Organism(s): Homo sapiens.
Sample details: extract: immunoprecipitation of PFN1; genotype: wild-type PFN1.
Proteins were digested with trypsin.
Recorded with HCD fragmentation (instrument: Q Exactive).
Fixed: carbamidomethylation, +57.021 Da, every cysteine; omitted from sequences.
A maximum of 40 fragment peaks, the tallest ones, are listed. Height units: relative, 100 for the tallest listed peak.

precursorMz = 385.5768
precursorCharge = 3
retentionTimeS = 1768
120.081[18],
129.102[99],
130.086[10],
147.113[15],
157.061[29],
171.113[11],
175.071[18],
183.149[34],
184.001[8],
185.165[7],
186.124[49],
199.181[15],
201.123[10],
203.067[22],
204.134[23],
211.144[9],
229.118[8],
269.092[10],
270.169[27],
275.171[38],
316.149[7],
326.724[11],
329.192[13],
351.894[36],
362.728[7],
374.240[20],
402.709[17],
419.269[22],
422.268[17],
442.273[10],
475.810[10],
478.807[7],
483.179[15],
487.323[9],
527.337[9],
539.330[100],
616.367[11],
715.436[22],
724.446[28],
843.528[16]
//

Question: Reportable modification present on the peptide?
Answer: No, none to report.

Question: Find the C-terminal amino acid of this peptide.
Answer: That is lysine (K).

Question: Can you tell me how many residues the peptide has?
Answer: The peptide is 11 residues long.

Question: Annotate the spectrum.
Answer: 147.113 y1+, 204.134 y2+, 275.171 y3+, 374.240 y4+, 487.323 y5+, 616.367 y6+, 715.436 y7+, 843.528 y8+, 422.268 y8++, 478.807 y9++, 527.337 y10++, 351.894 y10+++, 129.102 y1-H2O+, 130.086 y1-NH3+, 186.124 y2-H2O+, 171.113 a2+

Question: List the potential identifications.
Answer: TPIKVELVAGK
Reliability: 0.99
Other candidates: none
Likely interfering peptide: SDLLGKPLGPR, 3+, precursor 384.90. Ions: 203.067 b2+, 316.149 b3+, 329.192 y3+, 539.330 y5+, 724.446 y7+